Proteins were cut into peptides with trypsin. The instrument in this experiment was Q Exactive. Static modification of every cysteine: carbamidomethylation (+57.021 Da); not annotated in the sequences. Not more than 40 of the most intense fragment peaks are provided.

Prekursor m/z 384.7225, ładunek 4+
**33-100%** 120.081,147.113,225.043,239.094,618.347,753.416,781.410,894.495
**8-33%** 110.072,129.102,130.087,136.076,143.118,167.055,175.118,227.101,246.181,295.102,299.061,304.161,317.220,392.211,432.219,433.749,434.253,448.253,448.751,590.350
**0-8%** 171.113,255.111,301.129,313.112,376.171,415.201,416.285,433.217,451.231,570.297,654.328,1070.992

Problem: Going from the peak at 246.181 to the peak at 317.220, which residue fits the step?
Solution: The residue mass of alanine (A) is 71.037, which matches the gap of 71.039.

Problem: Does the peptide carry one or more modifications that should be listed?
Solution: No modifications to list.

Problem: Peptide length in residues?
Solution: Residues: 13.

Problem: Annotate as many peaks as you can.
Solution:
- 147.113: y1
- 246.181: y2
- 317.220: y3
- 416.285: y4
- 618.347: b5
- 781.410: b6
- 894.495: b7
- 129.102: y1-H2O
- 130.087: y1-NH3
- 590.350: a5
- 753.416: a6
- 143.118: internal VA-CO
- 171.113: internal VA
- 227.101: internal PE
- 301.129: internal HY
- 110.072: immonium H
- 136.076: immonium Y

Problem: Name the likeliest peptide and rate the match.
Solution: LRNPHYLPEVAVK
How sure: 0.99

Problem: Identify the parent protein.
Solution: Dynein axonemal heavy chain 7 (Dhc36C, A0A6H2EJG3), residues 3072 to 3084.